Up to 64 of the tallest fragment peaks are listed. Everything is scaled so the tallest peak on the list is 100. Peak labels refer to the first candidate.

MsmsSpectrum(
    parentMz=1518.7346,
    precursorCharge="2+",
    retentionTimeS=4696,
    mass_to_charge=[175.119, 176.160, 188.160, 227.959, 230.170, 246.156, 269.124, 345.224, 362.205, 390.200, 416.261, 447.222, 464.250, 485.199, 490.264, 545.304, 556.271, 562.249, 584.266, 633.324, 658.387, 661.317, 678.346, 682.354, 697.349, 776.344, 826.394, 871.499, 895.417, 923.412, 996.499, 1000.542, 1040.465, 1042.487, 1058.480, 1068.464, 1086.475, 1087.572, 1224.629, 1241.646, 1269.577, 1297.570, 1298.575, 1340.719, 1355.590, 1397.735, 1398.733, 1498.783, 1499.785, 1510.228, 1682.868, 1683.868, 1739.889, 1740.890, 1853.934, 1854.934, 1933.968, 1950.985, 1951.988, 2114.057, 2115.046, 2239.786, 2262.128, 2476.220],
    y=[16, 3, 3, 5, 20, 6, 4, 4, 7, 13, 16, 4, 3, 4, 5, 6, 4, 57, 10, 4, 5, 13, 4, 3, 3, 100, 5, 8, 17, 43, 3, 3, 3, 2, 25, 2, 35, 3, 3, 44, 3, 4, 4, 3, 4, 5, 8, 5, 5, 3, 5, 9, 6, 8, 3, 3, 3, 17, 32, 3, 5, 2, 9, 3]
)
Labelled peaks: y1 175.12; y2 246.16; y3 345.22; y4 416.26; y5 545.30; y6 658.39; y8 871.50; y9 1000.54; y10 1087.57; y12 1241.65; y13 1340.72; y14 1397.74; y15 1498.78; y17 1682.87; y18 1739.89; y19 1853.93; y20 1950.99; y21 2114.06; b1 390.20; b2 447.22; b3 562.25; b4 661.32; b5 776.34; b6 923.41; b7 1086.48; b9 1297.57; y12-NH3 1224.63; y20-NH3 1933.97; b7-H2O 1068.46; a1 362.21; a4 633.32; a6 895.42; a7 1058.48; a9 1269.58; p-NH3++ 1510.23; internal PNG 269.12; internal PGSEN 485.20; internal PGSENV 584.27; tag ion 230.17; b9 isotope 1298.58; y15 isotope 1499.79; y17 isotope 1683.87; y18 isotope 1740.89; y19 isotope 1854.93; y20 isotope 1951.99; y21 isotope 2115.05
Candidate: (+229.16)-C(+57.02)GDVDFYPNGPSTGVPGSENVIEAVAR
Estimated probability: 0.99
Other candidates: none in contention
Modified residues: a TMT 6/10/11-plex tag on the N-terminus and carbamidomethylation on C1
Molecular formula: C128[13C]4H203N34[15N]O45S
Calculated mass: 3035.4498 Da
Mass error: +1.6 ppm
Bonds covered: 23 of 26
Order taken from the database: P11-S12, P16-G17, N20-V21

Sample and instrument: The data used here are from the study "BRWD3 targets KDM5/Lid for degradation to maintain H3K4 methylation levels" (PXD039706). The material is from Drosophila melanogaster. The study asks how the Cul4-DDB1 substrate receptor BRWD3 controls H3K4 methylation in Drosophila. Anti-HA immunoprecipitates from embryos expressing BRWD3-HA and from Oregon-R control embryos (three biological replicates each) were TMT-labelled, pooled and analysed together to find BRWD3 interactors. The sample: material: embryos; time: 18-24 h after egg laying; extract: anti-HA immunoprecipitation; mixed conditions: BRWD3-HA IP and Oregon-R control IP, 3 replicates each. Proteins were cut into peptides with trypsin. Instrument = Orbitrap Fusion; fragmentation = HCD.